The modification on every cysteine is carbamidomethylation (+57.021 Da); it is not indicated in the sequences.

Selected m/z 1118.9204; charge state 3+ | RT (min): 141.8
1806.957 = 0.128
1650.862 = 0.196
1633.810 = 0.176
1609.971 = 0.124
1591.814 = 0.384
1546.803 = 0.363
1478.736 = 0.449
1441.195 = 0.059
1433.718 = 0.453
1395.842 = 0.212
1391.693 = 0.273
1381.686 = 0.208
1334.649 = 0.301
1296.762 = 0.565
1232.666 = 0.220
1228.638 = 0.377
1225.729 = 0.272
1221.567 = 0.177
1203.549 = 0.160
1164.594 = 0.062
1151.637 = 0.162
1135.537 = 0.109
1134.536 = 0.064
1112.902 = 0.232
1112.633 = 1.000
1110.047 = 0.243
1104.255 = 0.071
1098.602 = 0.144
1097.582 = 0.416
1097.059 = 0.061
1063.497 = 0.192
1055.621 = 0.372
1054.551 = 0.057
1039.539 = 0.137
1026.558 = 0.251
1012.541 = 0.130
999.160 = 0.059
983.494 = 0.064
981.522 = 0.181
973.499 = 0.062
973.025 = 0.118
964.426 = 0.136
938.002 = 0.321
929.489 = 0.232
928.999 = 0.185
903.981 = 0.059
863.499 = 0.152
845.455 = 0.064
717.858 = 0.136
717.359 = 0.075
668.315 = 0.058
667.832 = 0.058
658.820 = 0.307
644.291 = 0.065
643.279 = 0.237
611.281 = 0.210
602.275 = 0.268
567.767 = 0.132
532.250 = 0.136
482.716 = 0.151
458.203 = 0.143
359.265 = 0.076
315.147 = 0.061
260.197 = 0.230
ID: not identified

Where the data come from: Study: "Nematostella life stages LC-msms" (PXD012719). The sample derives from Nematostella vectensis. The digestion used trypsin. Instrument: Q Exactive, HCD.